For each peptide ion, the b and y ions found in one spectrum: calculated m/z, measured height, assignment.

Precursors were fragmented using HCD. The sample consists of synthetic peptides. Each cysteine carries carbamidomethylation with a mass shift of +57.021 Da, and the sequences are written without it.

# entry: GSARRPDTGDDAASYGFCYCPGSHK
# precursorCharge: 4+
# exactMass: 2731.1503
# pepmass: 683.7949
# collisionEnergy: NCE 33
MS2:
mz=147.113 int=5.6 "y1"
mz=263.143 int=6.1 "y5(2+)"
mz=284.172 int=6.8 "y2"
mz=343.158 int=5.4 "y6(2+)"
mz=370.694 int=12.4 "b7(2+)"
mz=371.204 int=9.7 "y3"
mz=424.690 int=2.1 "y7(2+)"
mz=428.225 int=6.2 "y4"
mz=453.208 int=1.9 "b14(3+)"
mz=504.705 int=15.4 "y8(2+)"
mz=507.242 int=17.0 "b10(2+)"
mz=525.278 int=70.0 "y5"
mz=526.569 int=2.0 "b16(3+)"
mz=564.755 int=32.1 "b11(2+)"
mz=578.239 int=4.7 "y9(2+)"
mz=600.274 int=22.7 "b12(2+)"
mz=606.750 int=2.9 "y10(2+)"
mz=635.792 int=30.8 "b13(2+)"
mz=679.308 int=63.7 "b14(2+)"
mz=685.309 int=27.8 "y6"
mz=740.380 int=6.4 "b7"
mz=760.840 int=17.2 "b15(2+)"
mz=789.351 int=100.0 "b16(2+)"
mz=848.372 int=31.0 "y7"
mz=862.885 int=43.0 "b17(2+)"
mz=863.373 int=31.5 "y23(3+)"
mz=942.900 int=15.1 "b18(2+)"
mz=1008.403 int=25.0 "y8"
mz=1024.432 int=5.0 "b19(2+)"
mz=1104.447 int=2.7 "b20(2+)"
mz=1128.503 int=2.2 "b11"
mz=1155.471 int=5.8 "y9"
mz=1212.492 int=10.4 "y10"

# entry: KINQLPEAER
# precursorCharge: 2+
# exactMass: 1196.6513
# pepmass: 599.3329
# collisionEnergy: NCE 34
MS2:
mz=175.119 int=16.4 "y1"
mz=242.186 int=6.1 "b2"
mz=301.151 int=2.0 "y5(2+)"
mz=304.162 int=2.0 "y2"
mz=356.229 int=3.4 "b3"
mz=375.199 int=14.5 "y3"
mz=484.288 int=2.8 "b4"
mz=504.241 int=2.4 "y4"
mz=597.372 int=7.0 "b5"
mz=601.294 int=98.2 "y5"
mz=714.378 int=30.8 "y6"
mz=823.467 int=1.4 "b7"
mz=842.437 int=22.4 "y7"
mz=894.504 int=0.4 "b8"
mz=956.480 int=100.0 "y8"
mz=1023.547 int=1.3 "b9"
mz=1069.564 int=36.0 "y9"

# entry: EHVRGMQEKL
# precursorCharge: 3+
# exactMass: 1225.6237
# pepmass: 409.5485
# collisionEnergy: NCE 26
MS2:
mz=132.102 int=96.4 "y1"
mz=267.109 int=28.8 "b2"
mz=419.703 int=23.3 "b7(2+)"
mz=431.234 int=65.8 "y7(2+)"
mz=480.768 int=100.0 "y8(2+)"
mz=548.272 int=73.1 "b9(2+)"
mz=549.298 int=44.1 "y9(2+)"

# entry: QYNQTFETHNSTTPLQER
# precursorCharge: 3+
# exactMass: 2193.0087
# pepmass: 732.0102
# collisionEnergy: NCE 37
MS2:
mz=175.119 int=33.6 "y1"
mz=292.129 int=6.6 "b2"
mz=304.162 int=9.2 "y2"
mz=321.682 int=10.0 "y5(2+)"
mz=406.172 int=10.6 "b3"
mz=432.220 int=10.3 "y3"
mz=545.304 int=11.6 "y4"
mz=575.252 int=3.6 "b9(2+)"
mz=591.797 int=17.8 "y10(2+)"
mz=642.357 int=100.0 "y5"
mz=706.842 int=4.5 "y12(2+)"
mz=743.405 int=31.2 "y6"
mz=780.376 int=6.3 "y13(2+)"
mz=830.900 int=6.4 "y14(2+)"
mz=844.452 int=33.3 "y7"
mz=931.484 int=62.9 "y8"
mz=1045.527 int=84.9 "y9"
mz=1182.586 int=20.0 "y10"
mz=1283.634 int=15.9 "y11"
mz=1412.676 int=8.0 "y12"
mz=1559.745 int=4.8 "y13"

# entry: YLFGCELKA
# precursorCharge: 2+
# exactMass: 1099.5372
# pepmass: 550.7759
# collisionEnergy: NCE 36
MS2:
mz=218.150 int=51.4 "y2"
mz=277.155 int=49.1 "b2"
mz=331.234 int=26.3 "y3"
mz=412.702 int=2.1 "y7(2+)"
mz=424.223 int=1.0 "b3"
mz=460.277 int=9.2 "y4"
mz=620.307 int=13.5 "y5"
mz=677.329 int=52.9 "y6"
mz=824.397 int=100.0 "y7"
mz=937.481 int=16.5 "y8"

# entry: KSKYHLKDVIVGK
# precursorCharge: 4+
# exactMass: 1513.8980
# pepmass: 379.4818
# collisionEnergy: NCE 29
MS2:
mz=147.113 int=31.1 "y1"
mz=152.105 int=5.0 "y3(2+)"
mz=204.134 int=97.2 "y2"
mz=208.647 int=6.5 "y4(2+)"
mz=216.134 int=5.1 "b2"
mz=258.181 int=0.6 "y5(2+)"
mz=303.203 int=100.0 "y3"
mz=322.679 int=1.2 "b5(2+)"
mz=334.191 int=3.1 "b8(3+)"
mz=336.878 int=0.9 "y9(3+)"
mz=344.229 int=1.2 "b3"
mz=367.213 int=3.1 "b9(3+)"
mz=379.221 int=3.7 "b6(2+)"
mz=404.908 int=1.4 "b10(3+)"
mz=416.287 int=16.7 "y4"
mz=433.931 int=0.8 "y11(3+)"
mz=436.284 int=1.7 "y8(2+)"
mz=443.269 int=3.7 "b7(2+)"
mz=456.938 int=1.0 "b12(3+)"
mz=462.942 int=11.2 "y12(3+)"
mz=500.782 int=14.0 "b8(2+)"
mz=504.814 int=2.0 "y9(2+)"
mz=507.293 int=0.5 "b4"
mz=515.355 int=1.9 "y5"
mz=550.317 int=28.9 "b9(2+)"
mz=586.345 int=3.5 "y10(2+)"
mz=606.859 int=6.6 "b10(2+)"
mz=630.382 int=2.7 "y6"
mz=644.352 int=1.5 "b5"
mz=757.436 int=3.2 "b6"
mz=871.561 int=0.4 "y8"
mz=885.531 int=1.2 "b7"
mz=1000.557 int=0.7 "b8"

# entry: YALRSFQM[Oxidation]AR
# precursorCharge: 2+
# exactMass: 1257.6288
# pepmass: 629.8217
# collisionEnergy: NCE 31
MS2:
mz=175.119 int=100.0 "y1"
mz=235.108 int=52.8 "b2"
mz=246.156 int=9.1 "y2"
mz=433.730 int=7.3 "b7(2+)"
mz=456.229 int=6.7 "y7(2+)"
mz=504.293 int=23.4 "b4"
mz=507.247 int=7.3 "b8(2+)"
mz=738.393 int=25.8 "b6"
mz=755.350 int=34.4 "y6"
mz=866.452 int=41.1 "b7"
mz=1013.487 int=10.9 "b8"
mz=1084.524 int=16.3 "b9"

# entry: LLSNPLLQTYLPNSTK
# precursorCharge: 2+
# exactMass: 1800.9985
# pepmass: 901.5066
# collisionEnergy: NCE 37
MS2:
mz=147.113 int=3.8 "y1"
mz=227.175 int=23.0 "b2"
mz=248.160 int=4.8 "y2"
mz=314.207 int=4.3 "b3"
mz=335.193 int=12.1 "y3"
mz=428.250 int=2.9 "b4"
mz=449.235 int=6.1 "y4"
mz=525.303 int=4.9 "b5"
mz=546.288 int=100.0 "y5"
mz=638.387 int=1.5 "b6"
mz=659.372 int=15.4 "y6"
mz=687.885 int=0.8 "y12(2+)"
mz=822.436 int=7.5 "y7"
mz=923.483 int=11.6 "y8"
mz=1051.542 int=7.2 "y9"
mz=1164.626 int=7.2 "y10"
mz=1277.710 int=1.7 "y11"
mz=1374.763 int=4.6 "y12"
mz=1575.838 int=0.8 "y14"

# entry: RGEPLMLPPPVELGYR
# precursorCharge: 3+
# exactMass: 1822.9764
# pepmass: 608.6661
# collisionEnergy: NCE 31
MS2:
mz=175.119 int=2.8 "y1"
mz=277.158 int=0.8 "b5(2+)"
mz=338.182 int=0.5 "y2"
mz=342.679 int=3.4 "b6(2+)"
mz=343.172 int=7.1 "b3"
mz=395.204 int=3.0 "y3"
mz=399.221 int=3.6 "b7(2+)"
mz=417.229 int=15.1 "y7(2+)"
mz=440.225 int=2.3 "b4"
mz=447.747 int=2.4 "b8(2+)"
mz=465.756 int=77.0 "y8(2+)"
mz=496.273 int=0.8 "b9(2+)"
mz=508.288 int=7.0 "y4"
mz=514.282 int=100.0 "y9(2+)"
mz=553.309 int=31.9 "b5"
mz=570.824 int=0.6 "y10(2+)"
mz=637.330 int=7.3 "y5"
mz=684.350 int=89.0 "b6"
mz=736.399 int=5.4 "y6"
mz=797.434 int=92.5 "b7"
mz=825.440 int=0.7 "b15(2+)"
mz=833.452 int=47.4 "y7"
mz=834.445 int=20.3 "y15(2+)"
mz=894.487 int=1.5 "b8"
mz=930.504 int=55.6 "y8"
mz=1027.557 int=52.0 "y9"
mz=1140.641 int=1.8 "y10"
mz=1271.682 int=0.5 "y11"